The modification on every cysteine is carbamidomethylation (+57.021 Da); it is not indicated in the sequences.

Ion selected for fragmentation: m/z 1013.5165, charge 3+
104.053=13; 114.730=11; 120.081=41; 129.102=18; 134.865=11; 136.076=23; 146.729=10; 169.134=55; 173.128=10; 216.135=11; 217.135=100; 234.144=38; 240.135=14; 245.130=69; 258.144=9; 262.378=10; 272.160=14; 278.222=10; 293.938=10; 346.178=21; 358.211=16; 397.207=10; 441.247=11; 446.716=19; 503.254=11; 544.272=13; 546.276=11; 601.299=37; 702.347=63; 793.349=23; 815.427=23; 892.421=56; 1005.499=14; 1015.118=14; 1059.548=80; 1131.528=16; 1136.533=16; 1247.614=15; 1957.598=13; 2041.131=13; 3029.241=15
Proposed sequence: IMPFTSSCLVIGSLALTGMPFLTGFYSK
Conf.: 90%
Molecular formula: C141H220N30O38S3
Calculated monoisotopic mass: 3037.5367 Da
Mass error: -3.0 ppm
Bond coverage: 10 of 27
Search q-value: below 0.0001
Order taken from the database: I1-M2, P3-V10, I11-T17, G18-M19, P20-F21, S27-K28
Assigned peaks:
104.053: Imm-M
120.081: Imm-F
129.102: y1-H2O
136.076: Imm-Y
216.135: y2-H2O
217.135: a2
234.144: y2
240.135: internal IGS-H2O
245.130: b2
258.144: internal IGS
272.160: internal SLA
346.178: internal PFT
358.211: internal PFL
397.207: y3
544.272: y4
601.299: y5
702.347: y6
815.427: y7
1059.548: y9
1136.533: b10
1247.614: y11

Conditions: Taxon: Mus musculus. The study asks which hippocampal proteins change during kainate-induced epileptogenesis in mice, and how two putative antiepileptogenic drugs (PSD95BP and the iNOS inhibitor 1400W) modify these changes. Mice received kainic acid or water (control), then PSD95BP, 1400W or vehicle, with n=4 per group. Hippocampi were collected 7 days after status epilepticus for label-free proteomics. Conditions of this sample: strain: C57BL/6J; material: hippocampus; time: 7 days after status epilepticus induction. Cleavage enzyme: trypsin. Instrument | Q Exactive.